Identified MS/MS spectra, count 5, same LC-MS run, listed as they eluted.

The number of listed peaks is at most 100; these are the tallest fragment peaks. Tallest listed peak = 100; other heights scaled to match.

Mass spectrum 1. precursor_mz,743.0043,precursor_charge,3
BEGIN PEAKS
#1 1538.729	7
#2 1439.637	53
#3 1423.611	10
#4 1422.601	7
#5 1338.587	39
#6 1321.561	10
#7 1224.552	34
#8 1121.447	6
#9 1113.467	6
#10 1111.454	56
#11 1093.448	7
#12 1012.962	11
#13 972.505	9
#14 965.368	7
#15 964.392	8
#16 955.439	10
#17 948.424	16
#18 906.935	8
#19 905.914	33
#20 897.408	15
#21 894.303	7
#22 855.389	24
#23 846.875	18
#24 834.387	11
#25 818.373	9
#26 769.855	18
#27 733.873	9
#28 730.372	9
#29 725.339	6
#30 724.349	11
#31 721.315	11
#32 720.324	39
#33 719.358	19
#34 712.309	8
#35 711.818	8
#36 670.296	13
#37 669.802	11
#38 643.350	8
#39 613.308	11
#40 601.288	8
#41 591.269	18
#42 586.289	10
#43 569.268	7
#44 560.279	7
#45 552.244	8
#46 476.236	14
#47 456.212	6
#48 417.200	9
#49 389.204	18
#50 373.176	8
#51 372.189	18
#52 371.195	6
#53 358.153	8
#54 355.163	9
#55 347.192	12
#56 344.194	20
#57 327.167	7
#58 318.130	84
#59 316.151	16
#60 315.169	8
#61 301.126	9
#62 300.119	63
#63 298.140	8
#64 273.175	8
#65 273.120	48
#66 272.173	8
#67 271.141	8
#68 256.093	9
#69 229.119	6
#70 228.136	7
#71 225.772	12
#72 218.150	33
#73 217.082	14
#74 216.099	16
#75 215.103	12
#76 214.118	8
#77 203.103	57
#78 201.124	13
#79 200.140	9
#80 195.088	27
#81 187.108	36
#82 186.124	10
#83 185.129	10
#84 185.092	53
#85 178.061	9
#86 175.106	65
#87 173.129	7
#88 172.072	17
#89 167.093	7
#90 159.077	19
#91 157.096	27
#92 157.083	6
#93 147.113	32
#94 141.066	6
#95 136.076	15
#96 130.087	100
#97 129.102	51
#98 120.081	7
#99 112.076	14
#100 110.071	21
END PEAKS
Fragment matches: [(147.113, "y1"), (218.150, "y2"), (347.192, "y3"), (476.236, "y4"), (591.269, "y5"), (719.358, "y6"), (834.387, "y7"), (948.424, "y8"), (1111.454, "y9"), (1224.552, "y10"), (1338.587, "y11"), (669.802, "y11(2+)"), (1439.637, "y12"), (720.324, "y12(2+)"), (769.855, "y13(2+)"), (855.389, "y15(2+)"), (905.914, "y16(2+)"), (955.439, "y17(2+)"), (1012.962, "y18(2+)"), (203.103, "b2"), (318.130, "b3"), (417.200, "b4"), (129.102, "y1-H2O"), (130.087, "y1-NH3"), (200.140, "y2-H2O"), (201.124, "y2-NH3"), (1093.448, "y9-H2O"), (1321.561, "y11-NH3"), (1422.601, "y12-NH3"), (818.373, "y14-NH3(2+)"), (846.875, "y15-NH3(2+)"), (897.408, "y16-NH3(2+)"), (185.092, "b2-H2O"), (300.119, "b3-H2O"), (175.106, "a2"), (389.204, "a4"), (141.066, "internal TG-H2O"), (159.077, "internal TG"), (172.072, "internal GN"), (186.124, "internal NV-CO"), (187.108, "internal DV-CO"), (214.118, "internal NV"), (215.103, "internal DV"), (216.099, "internal TN"), (217.082, "internal TD"), (228.136, "internal NI"), (271.141, "internal GNV"), (273.120, "internal TGN"), (298.140, "internal TDV-H2O"), (315.169, "internal NVT"), (316.151, "internal TDV"), (355.163, "internal KDE-H2O"), (372.189, "internal VTGN"), (373.176, "internal KDE"), (1423.611, "y12-NH3 M+1")]
Best match: TTDVTGNVTNIM(+31.99)NDKDEEAK
ID confidence: highly likely, 90%
Modifications: dioxidation on M12
Cleavages seen: 17 of 19

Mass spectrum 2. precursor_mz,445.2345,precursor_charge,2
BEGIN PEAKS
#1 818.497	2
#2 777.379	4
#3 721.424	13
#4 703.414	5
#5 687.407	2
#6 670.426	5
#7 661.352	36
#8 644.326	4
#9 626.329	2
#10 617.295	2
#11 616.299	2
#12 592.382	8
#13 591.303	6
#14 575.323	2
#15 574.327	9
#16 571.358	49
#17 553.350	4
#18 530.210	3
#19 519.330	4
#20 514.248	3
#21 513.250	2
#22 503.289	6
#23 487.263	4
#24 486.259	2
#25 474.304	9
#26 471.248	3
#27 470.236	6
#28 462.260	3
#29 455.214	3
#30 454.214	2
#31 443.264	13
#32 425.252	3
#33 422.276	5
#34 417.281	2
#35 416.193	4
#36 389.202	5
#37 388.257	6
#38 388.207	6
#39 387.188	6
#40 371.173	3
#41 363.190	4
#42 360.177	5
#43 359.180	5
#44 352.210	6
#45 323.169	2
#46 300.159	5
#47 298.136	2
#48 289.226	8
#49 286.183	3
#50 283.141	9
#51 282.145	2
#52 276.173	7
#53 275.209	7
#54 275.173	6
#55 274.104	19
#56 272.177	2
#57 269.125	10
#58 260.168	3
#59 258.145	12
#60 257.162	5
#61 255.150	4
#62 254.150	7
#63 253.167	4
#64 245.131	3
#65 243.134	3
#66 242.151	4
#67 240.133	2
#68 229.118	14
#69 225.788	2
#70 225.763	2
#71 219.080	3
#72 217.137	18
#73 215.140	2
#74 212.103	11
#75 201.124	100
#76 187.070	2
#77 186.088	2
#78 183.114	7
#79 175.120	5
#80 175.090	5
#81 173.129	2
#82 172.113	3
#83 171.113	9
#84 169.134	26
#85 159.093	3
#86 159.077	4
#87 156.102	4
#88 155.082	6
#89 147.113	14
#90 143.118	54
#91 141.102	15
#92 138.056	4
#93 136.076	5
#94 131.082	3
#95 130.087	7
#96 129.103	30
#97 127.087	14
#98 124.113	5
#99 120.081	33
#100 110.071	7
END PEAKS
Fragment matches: [(147.113, "y1"), (275.173, "y2"), (388.257, "y3"), (503.289, "y4"), (574.327, "y5"), (661.352, "y6"), (229.118, "b2"), (387.188, "b4"), (129.103, "y1-H2O"), (130.087, "y1-NH3"), (257.162, "y2-H2O"), (258.145, "y2-NH3"), (486.259, "y4-NH3"), (644.326, "y6-NH3"), (298.136, "b3-H2O"), (201.124, "a2"), (274.104, "internal SAD"), (300.159, "internal ADL")]
Best match: DLSADLQK
ID confidence: almost certain, 99%
Modifications: none
Cleavages seen: 6 of 7
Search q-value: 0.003

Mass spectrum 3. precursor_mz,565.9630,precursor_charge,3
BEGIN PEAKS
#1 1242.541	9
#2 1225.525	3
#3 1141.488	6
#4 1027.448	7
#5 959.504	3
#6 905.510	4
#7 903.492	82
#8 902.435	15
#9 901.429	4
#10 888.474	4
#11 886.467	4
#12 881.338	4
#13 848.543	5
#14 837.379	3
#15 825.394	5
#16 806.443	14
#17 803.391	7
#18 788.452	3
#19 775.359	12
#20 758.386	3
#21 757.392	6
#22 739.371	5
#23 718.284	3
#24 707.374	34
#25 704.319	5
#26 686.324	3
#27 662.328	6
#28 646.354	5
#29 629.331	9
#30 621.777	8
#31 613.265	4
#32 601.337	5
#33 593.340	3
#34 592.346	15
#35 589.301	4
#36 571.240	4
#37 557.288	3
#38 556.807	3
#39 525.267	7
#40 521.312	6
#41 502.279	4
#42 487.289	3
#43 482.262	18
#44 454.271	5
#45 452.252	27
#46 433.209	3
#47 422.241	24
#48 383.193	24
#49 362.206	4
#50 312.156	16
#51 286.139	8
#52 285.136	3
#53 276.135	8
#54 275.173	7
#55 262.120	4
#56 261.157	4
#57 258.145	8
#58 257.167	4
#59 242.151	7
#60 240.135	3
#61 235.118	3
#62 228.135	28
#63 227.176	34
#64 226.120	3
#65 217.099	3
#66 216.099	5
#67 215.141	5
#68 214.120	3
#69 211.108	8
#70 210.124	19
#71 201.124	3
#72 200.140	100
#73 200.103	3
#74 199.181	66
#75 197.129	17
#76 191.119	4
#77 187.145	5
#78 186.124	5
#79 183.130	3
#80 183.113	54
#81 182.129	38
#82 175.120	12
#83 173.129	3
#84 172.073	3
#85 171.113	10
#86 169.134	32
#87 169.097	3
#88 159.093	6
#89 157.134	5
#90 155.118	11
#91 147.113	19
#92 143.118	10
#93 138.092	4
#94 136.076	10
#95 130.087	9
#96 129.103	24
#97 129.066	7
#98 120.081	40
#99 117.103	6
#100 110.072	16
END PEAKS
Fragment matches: [(147.113, "y1"), (261.157, "y2"), (362.206, "y3"), (525.267, "y4"), (662.328, "y5"), (825.394, "y6"), (1027.448, "y8"), (1141.488, "y9"), (1242.541, "y10"), (621.777, "y10(2+)"), (227.176, "b2"), (129.103, "y1-H2O"), (130.087, "y1-NH3"), (1225.525, "y10-NH3"), (613.265, "y10-NH3(2+)"), (199.181, "a2"), (110.072, "immonium H"), (136.076, "immonium Y")]
Best match: LLLITNSDYHYTNK selected as M+1
ID confidence: almost certain, 99%
Modifications: none
Cleavages seen: 10 of 13
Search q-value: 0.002

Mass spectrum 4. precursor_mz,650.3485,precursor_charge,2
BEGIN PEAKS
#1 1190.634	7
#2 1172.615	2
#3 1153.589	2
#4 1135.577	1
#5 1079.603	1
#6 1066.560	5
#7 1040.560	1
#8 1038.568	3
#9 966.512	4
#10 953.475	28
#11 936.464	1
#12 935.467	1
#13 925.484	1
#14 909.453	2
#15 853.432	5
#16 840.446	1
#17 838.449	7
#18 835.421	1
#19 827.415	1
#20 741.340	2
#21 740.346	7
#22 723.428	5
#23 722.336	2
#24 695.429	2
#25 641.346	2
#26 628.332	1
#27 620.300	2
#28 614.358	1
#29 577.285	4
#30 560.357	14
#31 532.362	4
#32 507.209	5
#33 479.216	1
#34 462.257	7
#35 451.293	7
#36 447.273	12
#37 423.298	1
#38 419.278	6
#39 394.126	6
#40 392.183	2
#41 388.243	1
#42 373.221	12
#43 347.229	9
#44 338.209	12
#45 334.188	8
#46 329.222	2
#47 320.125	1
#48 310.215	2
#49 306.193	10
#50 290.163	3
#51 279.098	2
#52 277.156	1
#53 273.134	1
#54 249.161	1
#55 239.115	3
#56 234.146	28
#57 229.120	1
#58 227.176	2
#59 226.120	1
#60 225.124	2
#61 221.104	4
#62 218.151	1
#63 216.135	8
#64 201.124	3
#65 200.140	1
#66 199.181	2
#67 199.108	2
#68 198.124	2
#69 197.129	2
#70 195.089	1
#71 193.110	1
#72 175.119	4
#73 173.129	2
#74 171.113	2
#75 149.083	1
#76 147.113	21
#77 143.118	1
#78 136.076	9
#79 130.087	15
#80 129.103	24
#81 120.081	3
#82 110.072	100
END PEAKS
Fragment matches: [(147.113, "y1"), (234.146, "y2"), (347.229, "y3"), (462.257, "y4"), (577.285, "y5"), (740.346, "y6"), (853.432, "y7"), (966.512, "y8"), (1079.603, "y9"), (221.104, "b2"), (334.188, "b3"), (447.273, "b4"), (560.357, "b5"), (723.428, "b6"), (838.449, "b7"), (953.475, "b8"), (1066.560, "b9"), (1153.589, "b10"), (129.103, "y1-H2O"), (130.087, "y1-NH3"), (216.135, "y2-H2O"), (329.222, "y3-H2O"), (722.336, "y6-H2O"), (835.421, "y7-H2O"), (935.467, "b8-H2O"), (1135.577, "b10-H2O"), (193.110, "a2"), (306.193, "a3"), (419.278, "a4"), (532.362, "a5"), (695.429, "a6"), (925.484, "a8"), (1038.568, "a9"), (641.346, "precursor-H2O(2+)"), (173.129, "internal LS-CO"), (197.129, "internal T(-18.01)L"), (199.181, "internal LI-CO"), (201.124, "internal LS"), (227.176, "internal LI"), (229.120, "internal DL"), (249.161, "internal IY-CO"), (277.156, "internal IY"), (279.098, "internal YD"), (310.215, "internal T(-18.01)LI"), (392.183, "internal IYD"), (394.126, "internal YDD"), (423.298, "internal T(-18.01)LII"), (507.209, "internal IYDD"), (110.072, "immonium H"), (136.076, "immonium Y"), (936.464, "b8-H2O M+1")]
Best match: HT(-18.01)LIIYDDLSK
ID confidence: highly likely, 85%
Modifications: dehydration on T2
Cleavages seen: 9 of 10
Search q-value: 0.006

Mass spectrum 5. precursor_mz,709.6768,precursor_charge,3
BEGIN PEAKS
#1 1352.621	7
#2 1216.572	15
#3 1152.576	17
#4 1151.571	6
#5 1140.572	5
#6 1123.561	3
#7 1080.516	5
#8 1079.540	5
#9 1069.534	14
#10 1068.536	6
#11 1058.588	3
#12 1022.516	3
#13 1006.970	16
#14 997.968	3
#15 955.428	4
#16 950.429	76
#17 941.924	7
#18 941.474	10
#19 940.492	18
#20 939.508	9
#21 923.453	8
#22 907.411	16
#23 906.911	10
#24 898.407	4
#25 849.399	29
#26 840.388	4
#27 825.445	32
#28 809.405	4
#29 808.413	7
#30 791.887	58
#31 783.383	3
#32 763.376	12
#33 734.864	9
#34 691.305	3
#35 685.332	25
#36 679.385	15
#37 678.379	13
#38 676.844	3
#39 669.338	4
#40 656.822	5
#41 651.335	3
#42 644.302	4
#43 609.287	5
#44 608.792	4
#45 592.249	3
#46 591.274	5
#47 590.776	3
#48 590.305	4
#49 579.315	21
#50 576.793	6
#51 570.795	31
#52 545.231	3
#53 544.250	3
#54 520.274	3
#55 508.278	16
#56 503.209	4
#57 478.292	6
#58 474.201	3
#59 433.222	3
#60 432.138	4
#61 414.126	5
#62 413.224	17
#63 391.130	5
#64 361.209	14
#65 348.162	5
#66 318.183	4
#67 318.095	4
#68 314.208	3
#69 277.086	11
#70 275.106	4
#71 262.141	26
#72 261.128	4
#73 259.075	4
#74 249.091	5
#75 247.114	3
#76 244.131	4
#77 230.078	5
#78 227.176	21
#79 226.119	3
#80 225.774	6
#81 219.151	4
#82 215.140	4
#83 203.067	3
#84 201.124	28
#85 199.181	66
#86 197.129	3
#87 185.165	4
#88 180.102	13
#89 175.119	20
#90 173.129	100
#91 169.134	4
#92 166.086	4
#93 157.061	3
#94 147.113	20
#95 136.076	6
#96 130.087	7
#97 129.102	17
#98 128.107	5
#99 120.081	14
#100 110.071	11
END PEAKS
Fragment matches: [(175.119, "y1"), (478.292, "y3"), (678.379, "y5"), (825.445, "y6"), (413.224, "y6(2+)"), (520.274, "y8(2+)"), (1140.572, "y9"), (570.795, "y9(2+)"), (656.822, "y11(2+)"), (685.332, "y12(2+)"), (734.864, "y13(2+)"), (763.376, "y14(2+)"), (791.887, "y15(2+)"), (849.399, "y16(2+)"), (906.911, "y17(2+)"), (950.429, "y18(2+)"), (1006.970, "y19(2+)"), (227.176, "b2"), (314.208, "b3"), (590.305, "y4-NH3"), (808.413, "y6-NH3"), (1022.516, "y8-NH3"), (1123.561, "y9-NH3"), (1352.621, "y12-NH3"), (783.383, "y15-NH3(2+)"), (840.388, "y16-H2O(2+)"), (898.407, "y17-NH3(2+)"), (941.924, "y18-NH3(2+)"), (997.968, "y19-H2O(2+)"), (199.181, "a2"), (173.129, "internal LS-CO"), (201.124, "internal LS"), (203.067, "internal SD"), (230.078, "internal DGG"), (318.095, "internal SDD"), (433.222, "internal EFR"), (120.081, "immonium F"), (679.385, "y5 M+1"), (907.411, "y17(2+) M+1")]
Best match: ILSDDGGVGGDTVDFAEFRR selected as M+1
ID confidence: almost certain, 99%
Modifications: none
Cleavages seen: 15 of 19
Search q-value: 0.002

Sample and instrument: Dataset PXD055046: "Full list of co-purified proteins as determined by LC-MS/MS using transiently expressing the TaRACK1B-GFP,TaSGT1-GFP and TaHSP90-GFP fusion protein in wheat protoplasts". The sample derives from Triticum aestivum. Proteolysis: trypsin. Fragmented using HCD.